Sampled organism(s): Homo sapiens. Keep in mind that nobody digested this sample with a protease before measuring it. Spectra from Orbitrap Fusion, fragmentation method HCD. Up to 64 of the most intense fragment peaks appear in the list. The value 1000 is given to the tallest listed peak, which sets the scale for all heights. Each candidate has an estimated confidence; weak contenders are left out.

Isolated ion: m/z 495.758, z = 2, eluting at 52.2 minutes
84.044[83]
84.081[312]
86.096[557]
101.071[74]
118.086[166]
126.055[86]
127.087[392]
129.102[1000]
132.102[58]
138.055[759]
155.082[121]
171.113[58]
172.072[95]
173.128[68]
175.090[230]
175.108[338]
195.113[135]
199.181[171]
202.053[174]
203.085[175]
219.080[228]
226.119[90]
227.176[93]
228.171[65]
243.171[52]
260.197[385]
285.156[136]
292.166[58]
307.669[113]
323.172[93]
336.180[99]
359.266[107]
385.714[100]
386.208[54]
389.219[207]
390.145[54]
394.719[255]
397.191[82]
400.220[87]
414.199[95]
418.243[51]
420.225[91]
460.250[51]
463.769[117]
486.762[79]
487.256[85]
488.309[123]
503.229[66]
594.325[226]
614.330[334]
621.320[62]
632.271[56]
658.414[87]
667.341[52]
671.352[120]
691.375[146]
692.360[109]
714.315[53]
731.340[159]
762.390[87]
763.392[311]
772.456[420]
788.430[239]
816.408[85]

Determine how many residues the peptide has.
A total of 10 residues.

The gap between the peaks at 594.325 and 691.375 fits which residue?
They sit 97.050 apart, and that matches proline (P) (residue mass 97.053).

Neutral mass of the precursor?
From (m/z − 1.00728) × 2 we get 989.501 Da.

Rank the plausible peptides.
1) AMPPPPPQGV - almost certain

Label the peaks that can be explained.
175.108: y2+
788.430: y8+
175.090: a2+
594.325: y6+
203.085: b2+
118.086: y1+
691.375: y7+
285.156: y3-H2O+
400.220: y4+
816.408: b8+
84.044: Imm-Q-NH3
397.191: b4+
101.071: Imm-Q
Likely also present: AM[+15.9949]NGIEVKL, charge 2, m/z 495.77; its peaks: y1+ 132.102, b2+ 219.080, y2+ 260.197, y3+ 359.266, b4+ 390.145, y4+ 488.309, b5+ 503.229, b6+ 632.271, y6+ 658.414, b7+ 731.340, y7+ 772.456